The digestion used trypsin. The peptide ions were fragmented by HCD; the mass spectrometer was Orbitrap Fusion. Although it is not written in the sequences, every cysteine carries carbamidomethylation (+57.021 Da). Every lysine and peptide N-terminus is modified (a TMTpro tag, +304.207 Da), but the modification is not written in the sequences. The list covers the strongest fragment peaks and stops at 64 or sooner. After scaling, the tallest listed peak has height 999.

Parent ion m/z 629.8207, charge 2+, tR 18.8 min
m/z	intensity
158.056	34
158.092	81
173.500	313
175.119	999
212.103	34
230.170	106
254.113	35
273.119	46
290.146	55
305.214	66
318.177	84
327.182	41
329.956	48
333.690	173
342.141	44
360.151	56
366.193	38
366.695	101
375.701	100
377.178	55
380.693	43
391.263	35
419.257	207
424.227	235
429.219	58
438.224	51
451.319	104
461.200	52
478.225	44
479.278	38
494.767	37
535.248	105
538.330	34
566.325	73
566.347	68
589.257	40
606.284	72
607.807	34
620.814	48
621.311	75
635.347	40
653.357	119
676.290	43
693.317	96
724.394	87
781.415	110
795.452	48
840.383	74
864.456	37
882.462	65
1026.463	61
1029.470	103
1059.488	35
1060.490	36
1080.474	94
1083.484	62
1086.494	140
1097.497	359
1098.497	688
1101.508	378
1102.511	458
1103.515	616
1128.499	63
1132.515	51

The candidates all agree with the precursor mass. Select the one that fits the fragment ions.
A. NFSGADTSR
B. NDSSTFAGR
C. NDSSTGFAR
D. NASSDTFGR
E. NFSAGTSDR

E

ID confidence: 0.99
Fragment matches: 158.092 -> y1-NH3; 175.119 -> y1; 273.119 -> y2-NH3; 290.146 -> y2; 305.214 -> cleaved tag; 360.151 -> y3-NH3; 377.178 -> y3; 391.263 -> a1; 419.257 -> b1; 461.200 -> y4-NH3; 478.225 -> y4; 535.248 -> y5; 538.330 -> a2; 566.325 -> b2; 589.257 -> y6-NH3; 606.284 -> y6; 620.814 -> precursor-H2O^2; 621.311 -> precursor-NH3^2; 635.347 -> b3-H2O; 653.357 -> b3; 676.290 -> y7-NH3; 693.317 -> y7; 724.394 -> b4; 781.415 -> b5; 840.383 -> y8; 864.456 -> b6-H2O; 882.462 -> b6